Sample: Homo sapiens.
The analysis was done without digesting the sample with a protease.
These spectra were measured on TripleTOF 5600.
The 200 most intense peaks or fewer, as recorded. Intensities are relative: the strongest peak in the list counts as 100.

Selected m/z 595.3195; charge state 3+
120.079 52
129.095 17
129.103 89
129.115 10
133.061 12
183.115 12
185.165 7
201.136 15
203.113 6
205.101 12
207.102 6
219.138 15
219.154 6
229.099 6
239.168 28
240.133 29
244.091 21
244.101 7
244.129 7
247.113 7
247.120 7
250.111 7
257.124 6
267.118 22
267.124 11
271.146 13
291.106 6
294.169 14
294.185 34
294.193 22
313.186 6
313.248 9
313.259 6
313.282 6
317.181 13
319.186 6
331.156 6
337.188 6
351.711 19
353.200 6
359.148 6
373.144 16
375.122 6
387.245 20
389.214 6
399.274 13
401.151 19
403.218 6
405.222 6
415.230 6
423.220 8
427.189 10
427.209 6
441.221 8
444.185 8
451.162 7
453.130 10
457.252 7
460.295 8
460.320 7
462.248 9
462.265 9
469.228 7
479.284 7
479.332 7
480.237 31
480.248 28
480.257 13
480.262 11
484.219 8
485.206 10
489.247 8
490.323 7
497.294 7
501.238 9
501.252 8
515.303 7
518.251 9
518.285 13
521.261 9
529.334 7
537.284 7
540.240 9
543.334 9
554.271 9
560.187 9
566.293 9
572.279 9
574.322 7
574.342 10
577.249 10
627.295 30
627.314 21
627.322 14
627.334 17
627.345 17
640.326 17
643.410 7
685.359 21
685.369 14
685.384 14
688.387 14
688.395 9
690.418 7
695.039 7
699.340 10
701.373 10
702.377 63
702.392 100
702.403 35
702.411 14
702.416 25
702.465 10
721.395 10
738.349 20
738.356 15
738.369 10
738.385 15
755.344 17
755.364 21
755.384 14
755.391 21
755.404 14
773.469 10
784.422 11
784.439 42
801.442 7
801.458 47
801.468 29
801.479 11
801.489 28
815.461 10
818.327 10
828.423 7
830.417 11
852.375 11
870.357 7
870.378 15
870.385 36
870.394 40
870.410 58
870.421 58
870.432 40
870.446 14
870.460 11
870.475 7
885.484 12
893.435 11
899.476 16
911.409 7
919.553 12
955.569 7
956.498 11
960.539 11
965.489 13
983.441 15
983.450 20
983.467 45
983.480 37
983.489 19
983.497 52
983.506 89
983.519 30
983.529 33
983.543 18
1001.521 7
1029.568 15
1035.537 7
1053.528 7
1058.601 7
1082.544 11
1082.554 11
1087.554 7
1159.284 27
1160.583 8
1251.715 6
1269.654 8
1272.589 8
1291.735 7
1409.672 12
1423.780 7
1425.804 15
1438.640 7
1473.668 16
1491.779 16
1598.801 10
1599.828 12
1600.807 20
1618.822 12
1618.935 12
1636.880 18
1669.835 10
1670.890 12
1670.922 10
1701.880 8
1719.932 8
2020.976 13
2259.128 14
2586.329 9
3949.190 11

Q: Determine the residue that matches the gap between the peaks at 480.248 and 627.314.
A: The spacing of 147.066 matches phenylalanine (F), whose residue mass is 147.068.

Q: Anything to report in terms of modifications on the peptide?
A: No modifications to list.

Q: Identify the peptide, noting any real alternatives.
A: LAKFNQVLDQFGEKF
Assignment confidence: 99%
Not ruled out: n/a

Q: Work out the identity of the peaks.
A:
ion	m/z
Imm-F	120.079
y3-H2O++	203.113
y2	294.185
b6++	351.711
y3-H2O	405.222
y3	423.220
y7-NH3++	427.189
b4	460.295
y4-H2O	462.248
y4	480.248
FNQV internal	489.247
b9++	515.303
b5	574.342
y5	627.314
b6-NH3	685.369
b6	702.392
y6-NH3	738.349
y6	755.364
a7	773.469
b7-NH3	784.439
b14-NH3++	801.442
b7	801.458
y7-H2O	852.375
y7	870.394
y8-H2O	965.489
y8	983.480
b9	1029.568
y9	1082.554
y13	1599.828
b14-H2O	1600.807
b14	1618.822
y14	1670.890